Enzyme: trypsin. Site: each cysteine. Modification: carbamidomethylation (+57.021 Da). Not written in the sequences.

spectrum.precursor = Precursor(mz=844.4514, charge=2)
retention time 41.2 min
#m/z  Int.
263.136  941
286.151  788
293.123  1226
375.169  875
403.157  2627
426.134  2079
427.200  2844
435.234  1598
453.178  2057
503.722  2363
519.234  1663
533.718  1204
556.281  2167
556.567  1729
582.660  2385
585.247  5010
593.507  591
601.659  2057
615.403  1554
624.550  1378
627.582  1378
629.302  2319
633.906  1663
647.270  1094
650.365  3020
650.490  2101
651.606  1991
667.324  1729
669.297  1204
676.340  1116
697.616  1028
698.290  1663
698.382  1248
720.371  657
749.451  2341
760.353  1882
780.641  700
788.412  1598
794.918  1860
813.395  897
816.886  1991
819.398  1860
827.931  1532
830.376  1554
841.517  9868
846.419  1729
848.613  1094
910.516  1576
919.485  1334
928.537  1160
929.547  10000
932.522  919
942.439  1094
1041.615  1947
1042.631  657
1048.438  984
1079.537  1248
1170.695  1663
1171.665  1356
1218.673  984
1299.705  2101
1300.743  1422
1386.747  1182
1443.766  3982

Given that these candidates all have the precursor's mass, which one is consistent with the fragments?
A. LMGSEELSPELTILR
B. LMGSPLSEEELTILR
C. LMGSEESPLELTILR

A = LMGSEELSPELTILR. For the b and y ions, the match counts are 10 for A, 4 for B and 7 for C.

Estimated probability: 99%
Fragment assignments:
841.517: y7+
928.537: y8+
1041.615: y9+
1170.695: y10+
1299.705: y11+
650.365: y11++
1386.747: y12+
1443.766: y13+
647.270: b6+
760.353: b7+